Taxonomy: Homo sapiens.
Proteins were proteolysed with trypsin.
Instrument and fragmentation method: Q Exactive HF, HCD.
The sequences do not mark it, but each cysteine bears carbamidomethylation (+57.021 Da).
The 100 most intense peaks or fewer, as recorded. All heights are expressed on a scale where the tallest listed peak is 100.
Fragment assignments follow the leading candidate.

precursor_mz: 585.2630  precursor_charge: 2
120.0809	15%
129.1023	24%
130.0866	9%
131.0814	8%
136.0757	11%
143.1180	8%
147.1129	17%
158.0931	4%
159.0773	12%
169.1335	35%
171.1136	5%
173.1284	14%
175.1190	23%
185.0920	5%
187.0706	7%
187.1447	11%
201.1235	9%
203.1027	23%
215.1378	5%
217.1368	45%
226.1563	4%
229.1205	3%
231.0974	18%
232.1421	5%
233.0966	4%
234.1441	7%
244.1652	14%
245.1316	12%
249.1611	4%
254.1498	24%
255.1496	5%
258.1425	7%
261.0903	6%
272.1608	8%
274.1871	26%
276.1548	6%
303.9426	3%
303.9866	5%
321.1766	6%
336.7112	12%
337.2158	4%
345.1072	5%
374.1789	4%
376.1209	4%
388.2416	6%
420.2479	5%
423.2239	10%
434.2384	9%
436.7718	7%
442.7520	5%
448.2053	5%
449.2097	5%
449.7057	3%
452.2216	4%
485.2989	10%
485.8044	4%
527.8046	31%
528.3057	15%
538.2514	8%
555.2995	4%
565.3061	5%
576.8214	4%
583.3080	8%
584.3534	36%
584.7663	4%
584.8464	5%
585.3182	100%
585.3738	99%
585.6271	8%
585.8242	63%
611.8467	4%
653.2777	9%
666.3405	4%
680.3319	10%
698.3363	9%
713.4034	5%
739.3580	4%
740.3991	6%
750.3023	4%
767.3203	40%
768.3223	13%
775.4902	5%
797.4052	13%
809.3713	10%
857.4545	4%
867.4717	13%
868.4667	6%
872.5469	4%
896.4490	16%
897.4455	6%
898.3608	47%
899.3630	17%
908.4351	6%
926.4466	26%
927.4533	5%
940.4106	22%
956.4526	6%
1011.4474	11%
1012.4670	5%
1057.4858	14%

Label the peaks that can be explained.
immonium F at 120.0809; y1-H2O at 129.1023; y1-NH3 at 130.0866; a2 at 131.0814; y1 at 147.1129; b2 at 159.0773; a3 at 244.1652; b3-H2O at 254.1498; y2-H2O at 258.1425; b3 at 272.1608; y2 at 276.1548; internal NDD at 345.1072; y3 at 423.2239; y4 at 538.2514; y5 at 653.2777; y6 at 767.3203; y6 M+1 at 768.3223; y7 at 898.3608; y7 M+1 at 899.3630; y8 at 1011.4474

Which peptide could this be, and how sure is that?
1) ASLMNDDFEK | 99%